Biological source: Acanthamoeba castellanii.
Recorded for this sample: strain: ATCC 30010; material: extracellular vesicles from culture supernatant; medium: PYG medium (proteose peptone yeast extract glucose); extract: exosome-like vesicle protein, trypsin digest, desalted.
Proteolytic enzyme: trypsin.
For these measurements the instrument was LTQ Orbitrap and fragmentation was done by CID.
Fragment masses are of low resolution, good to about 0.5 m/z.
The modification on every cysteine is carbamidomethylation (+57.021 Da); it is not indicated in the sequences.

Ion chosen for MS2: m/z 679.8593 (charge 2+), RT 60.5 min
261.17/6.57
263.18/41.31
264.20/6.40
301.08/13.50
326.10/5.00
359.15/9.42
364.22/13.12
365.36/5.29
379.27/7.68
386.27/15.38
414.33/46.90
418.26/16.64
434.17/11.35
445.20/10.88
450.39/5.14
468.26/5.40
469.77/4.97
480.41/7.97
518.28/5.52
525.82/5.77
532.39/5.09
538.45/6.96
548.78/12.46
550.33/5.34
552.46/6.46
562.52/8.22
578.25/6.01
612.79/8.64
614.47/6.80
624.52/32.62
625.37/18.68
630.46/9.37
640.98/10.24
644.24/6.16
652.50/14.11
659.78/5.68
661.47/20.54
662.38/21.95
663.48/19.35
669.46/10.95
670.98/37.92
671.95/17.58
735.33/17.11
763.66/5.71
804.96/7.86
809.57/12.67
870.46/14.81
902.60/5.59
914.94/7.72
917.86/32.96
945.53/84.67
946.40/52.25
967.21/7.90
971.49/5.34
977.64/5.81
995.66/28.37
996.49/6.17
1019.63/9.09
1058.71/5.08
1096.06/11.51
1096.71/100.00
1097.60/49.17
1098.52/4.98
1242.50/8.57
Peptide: TAQIPIGQWTPF (0.99)
PTMs: none; Elemental formula: C65H95N15O17; Theoretical neutral mass: 1357.7030 Da; Precursor mass error: +0.7 ppm; Bonds covered: 6 of 11; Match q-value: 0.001; Protein: C2 domain containing protein (ACA1_071990, L8HED5); Location: 92-103; Species: Acanthamoeba castellanii; Neutral mass: 1357.704 Da; Specificity: one end was not made by the enzyme
Assignments:
y2: 263.18
b3: 301.08
y3: 364.22
a4: 386.27
b4: 414.33
y4-18: 532.39
y4: 550.33
b6: 624.52
y5-17: 661.47
precursor-18^2: 670.98
y6: 735.33
b8: 809.57
y8: 945.53
y8 13C: 946.40
b9-18: 977.64
b9: 995.66
b9 13C: 996.49
y9: 1058.71
b10: 1096.71
b10 13C: 1097.60